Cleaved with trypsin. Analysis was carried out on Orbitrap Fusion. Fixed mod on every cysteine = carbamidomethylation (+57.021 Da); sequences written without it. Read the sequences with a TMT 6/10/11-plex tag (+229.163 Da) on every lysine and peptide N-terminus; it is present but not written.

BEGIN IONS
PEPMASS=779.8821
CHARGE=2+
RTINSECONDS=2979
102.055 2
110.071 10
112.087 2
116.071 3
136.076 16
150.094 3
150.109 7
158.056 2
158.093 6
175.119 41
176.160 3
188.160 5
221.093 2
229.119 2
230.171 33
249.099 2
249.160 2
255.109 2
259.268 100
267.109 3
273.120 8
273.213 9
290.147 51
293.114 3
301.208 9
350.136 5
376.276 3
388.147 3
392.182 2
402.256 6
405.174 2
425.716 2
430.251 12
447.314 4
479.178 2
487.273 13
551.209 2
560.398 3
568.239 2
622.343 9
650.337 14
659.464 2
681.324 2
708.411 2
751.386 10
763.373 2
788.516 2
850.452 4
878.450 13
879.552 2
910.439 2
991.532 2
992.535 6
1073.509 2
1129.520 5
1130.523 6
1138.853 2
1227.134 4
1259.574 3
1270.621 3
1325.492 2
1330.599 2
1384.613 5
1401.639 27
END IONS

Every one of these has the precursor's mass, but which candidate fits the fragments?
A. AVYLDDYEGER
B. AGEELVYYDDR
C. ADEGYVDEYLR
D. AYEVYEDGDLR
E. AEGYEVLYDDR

E, namely AEGYEVLYDDR.

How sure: 99%
Assigned peaks: {"102.06": "imm. E", "112.09": "imm. R-NH3", "136.08": "imm. Y", "158.09": "y(1)-NH3", "175.12": "y(1)", "221.09": "internal-GY", "229.12": "internal-EV", "230.17": "cleaved tag", "273.12": "y(2)-NH3", "273.21": "a(1)", "290.15": "y(2)", "293.11": "internal-YE", "301.21": "b(1)", "350.14": "internal-EGY", "388.15": "y(3)-NH3", "392.18": "internal-YEV", "402.26": "a(2)", "405.17": "y(3)", "430.25": "b(2)", "479.18": "internal-EGYE", "487.27": "b(3)", "551.21": "y(4)-NH3", "568.24": "y(4)", "622.34": "a(4)", "650.34": "b(4)", "681.32": "y(5)", "850.45": "a(6)", "878.45": "b(6)", "991.53": "b(7)", "1129.52": "y(9)", "1130.52": "y(9) isotope"}